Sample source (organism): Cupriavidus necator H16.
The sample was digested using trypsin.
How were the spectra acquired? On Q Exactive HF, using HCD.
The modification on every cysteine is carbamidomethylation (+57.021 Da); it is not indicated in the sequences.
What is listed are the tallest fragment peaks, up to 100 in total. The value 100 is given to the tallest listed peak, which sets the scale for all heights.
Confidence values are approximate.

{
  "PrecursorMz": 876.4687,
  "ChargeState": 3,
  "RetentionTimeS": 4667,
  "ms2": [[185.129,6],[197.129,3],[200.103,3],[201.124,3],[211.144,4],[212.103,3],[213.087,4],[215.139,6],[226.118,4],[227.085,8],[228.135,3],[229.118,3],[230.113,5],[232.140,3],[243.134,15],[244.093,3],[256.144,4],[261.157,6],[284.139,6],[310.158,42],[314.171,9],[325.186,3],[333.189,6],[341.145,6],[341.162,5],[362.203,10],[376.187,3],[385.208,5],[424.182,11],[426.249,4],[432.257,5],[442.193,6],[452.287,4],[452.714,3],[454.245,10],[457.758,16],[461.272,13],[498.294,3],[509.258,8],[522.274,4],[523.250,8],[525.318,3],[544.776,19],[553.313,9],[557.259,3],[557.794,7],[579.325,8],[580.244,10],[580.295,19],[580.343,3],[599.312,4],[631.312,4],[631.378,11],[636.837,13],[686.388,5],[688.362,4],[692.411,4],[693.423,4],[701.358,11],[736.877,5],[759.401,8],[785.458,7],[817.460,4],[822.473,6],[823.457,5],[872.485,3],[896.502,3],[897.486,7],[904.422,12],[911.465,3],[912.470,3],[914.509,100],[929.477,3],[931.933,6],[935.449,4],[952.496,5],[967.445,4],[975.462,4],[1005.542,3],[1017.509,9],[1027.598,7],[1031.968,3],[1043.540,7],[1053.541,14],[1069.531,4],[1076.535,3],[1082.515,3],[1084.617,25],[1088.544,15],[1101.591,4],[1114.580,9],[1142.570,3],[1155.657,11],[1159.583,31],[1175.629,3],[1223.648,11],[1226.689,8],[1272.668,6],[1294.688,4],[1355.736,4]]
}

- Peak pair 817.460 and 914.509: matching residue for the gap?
  The two peaks differ by 97.049; this matches proline (P), residue mass 97.053.

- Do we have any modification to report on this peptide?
  Yes, record oxidation on M5.

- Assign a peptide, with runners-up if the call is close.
  LFDGM(ox)PQVLAALEAAGIPWGIVTNK - very strong

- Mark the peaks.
  AAG internal = 200.103; b2 = 261.157; ALE internal = 314.171; PQV internal = 325.186; PWG internal = 341.162; y3 = 362.203; b3 = 376.187; AALE internal = 385.208; GIPW internal = 454.245; y8^2 = 457.758; y4 = 461.272; PWGIV internal = 553.313; b5 = 580.244; PQVLAA internal = 580.343; y6 = 631.378; y7 = 817.460; y8-H2O = 896.502; y8-NH3 = 897.486; b8 = 904.422; y8 = 914.509; b9 = 1017.509; y9 = 1027.598; y10 = 1084.617; b10 = 1088.544; y11 = 1155.657; b11 = 1159.583; y12 = 1226.689; b12 = 1272.668; y13 = 1355.736

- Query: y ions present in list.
  y3, y4, y6, y7, y8, y9, y10, y11, y12 and y13.

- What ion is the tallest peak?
  It is y8 at m/z 914.509: the last 8 residues (PWGIVTNK), charge 1+.